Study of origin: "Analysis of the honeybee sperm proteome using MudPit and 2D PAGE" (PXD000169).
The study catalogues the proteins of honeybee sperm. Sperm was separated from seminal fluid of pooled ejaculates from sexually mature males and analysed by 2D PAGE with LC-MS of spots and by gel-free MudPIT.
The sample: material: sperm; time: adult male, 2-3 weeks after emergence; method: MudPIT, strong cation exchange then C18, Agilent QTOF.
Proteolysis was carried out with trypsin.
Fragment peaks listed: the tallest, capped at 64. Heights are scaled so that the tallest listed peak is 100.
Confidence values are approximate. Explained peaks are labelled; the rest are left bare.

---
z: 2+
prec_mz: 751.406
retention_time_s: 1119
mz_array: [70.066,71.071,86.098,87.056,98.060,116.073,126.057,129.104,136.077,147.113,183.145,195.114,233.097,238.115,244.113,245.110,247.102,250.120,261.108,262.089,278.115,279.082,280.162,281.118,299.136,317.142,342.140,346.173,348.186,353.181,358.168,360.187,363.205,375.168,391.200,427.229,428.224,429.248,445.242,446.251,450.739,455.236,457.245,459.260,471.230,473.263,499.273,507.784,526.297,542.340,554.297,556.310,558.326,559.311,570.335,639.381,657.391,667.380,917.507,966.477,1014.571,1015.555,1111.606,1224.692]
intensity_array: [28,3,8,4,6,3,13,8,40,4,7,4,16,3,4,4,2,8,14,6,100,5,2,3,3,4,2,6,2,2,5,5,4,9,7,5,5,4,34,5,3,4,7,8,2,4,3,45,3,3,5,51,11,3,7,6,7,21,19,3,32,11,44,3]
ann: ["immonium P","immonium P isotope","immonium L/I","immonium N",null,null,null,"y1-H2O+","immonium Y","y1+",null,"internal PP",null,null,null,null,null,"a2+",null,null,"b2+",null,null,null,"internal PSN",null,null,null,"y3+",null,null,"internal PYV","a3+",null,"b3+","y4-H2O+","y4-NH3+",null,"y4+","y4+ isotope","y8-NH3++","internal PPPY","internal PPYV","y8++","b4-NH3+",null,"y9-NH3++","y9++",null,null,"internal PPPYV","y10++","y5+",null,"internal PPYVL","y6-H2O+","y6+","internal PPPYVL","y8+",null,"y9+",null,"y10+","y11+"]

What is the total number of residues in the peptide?
A total of 13 residues.

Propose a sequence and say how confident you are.
YNLPPPYVLPSNK
Est. probability: 99%

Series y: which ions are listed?
y1, y3, y4, y5, y6, y8, y9, y10 and y11.

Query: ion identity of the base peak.
The peak at m/z 278.115 is assigned to b2+, which represents the first 2 residues (YN), charge 1+.